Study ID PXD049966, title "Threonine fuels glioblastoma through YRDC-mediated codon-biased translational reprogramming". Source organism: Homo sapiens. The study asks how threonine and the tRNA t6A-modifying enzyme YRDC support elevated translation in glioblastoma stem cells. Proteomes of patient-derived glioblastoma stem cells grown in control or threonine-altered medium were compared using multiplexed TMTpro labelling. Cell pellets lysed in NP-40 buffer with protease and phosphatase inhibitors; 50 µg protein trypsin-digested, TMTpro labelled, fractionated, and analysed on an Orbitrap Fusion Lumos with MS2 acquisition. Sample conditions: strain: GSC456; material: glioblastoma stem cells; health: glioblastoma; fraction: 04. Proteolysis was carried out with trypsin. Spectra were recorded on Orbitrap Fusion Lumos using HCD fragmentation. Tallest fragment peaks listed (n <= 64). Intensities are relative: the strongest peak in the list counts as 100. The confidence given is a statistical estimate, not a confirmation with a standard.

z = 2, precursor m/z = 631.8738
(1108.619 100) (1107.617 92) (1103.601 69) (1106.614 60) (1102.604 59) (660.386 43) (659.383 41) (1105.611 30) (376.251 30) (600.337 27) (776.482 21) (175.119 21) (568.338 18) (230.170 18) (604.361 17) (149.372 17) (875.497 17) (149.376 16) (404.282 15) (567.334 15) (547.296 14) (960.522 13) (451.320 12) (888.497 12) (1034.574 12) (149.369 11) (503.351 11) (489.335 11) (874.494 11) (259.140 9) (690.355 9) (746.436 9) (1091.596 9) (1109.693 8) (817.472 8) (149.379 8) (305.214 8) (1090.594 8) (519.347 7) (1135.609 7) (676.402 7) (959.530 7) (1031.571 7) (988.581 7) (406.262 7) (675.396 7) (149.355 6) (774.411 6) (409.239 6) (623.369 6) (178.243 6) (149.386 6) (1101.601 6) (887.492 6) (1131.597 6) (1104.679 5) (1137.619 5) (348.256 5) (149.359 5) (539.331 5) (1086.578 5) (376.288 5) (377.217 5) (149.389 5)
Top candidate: (tmtpro)-ALDAAAGITR
Confidence: 0.99
Monoisotopic mass: 1261.7315 Da; Mass error: +1.2 ppm; Explained intensity: 18%; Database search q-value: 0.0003; Observed mass: 1261.733 Da
Ion assignments:
175.12 → y1
259.14 → y2-NH3
305.21 → intact tag
348.26 → a1
376.25 → b1
489.34 → b2
604.36 → b3
659.38 → y7
675.40 → b4
746.44 → b5
774.41 → y8
817.47 → b6
874.49 → b7
887.49 → y9